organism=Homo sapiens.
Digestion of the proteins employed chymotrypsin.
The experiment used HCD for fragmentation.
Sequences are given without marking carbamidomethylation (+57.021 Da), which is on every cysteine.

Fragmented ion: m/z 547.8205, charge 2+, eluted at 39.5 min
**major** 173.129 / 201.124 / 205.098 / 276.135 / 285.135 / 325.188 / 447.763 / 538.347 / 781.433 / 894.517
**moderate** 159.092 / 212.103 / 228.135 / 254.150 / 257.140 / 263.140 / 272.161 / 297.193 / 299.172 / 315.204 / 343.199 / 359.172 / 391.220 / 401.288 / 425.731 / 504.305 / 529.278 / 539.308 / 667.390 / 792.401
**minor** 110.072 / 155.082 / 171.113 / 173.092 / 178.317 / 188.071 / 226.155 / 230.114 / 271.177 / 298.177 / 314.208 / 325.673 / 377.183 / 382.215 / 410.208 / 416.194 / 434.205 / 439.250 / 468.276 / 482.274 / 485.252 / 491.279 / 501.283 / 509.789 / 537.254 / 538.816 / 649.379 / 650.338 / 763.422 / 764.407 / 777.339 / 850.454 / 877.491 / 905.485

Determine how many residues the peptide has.
Number of residues: 9.

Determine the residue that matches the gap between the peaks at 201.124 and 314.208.
Peak-to-peak difference 113.084; matches leucine or isoleucine (L/I), residue mass 113.084.

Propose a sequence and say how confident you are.
SLINEHRIL
Est. probability: 99%

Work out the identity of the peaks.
[(110.072, "immonium H"), (173.129, "a2+"), (201.124, "b2+"), (228.135, "int IN"), (314.208, "b3+"), (382.215, "y6-H2O++"), (391.220, "y6++"), (401.288, "y3+"), (425.731, "b7++"), (439.250, "y7-NH3++"), (447.763, "y7++"), (482.274, "b8++"), (504.305, "y8++"), (537.254, "int NEHR"), (538.347, "y4+"), (538.816, "p-H2O++"), (539.308, "p-NH3++"), (649.379, "y5-H2O+"), (667.390, "y5+"), (763.422, "y6-H2O+"), (764.407, "y6-NH3+"), (781.433, "y6+"), (850.454, "b7+"), (877.491, "y7-NH3+"), (894.517, "y7+")]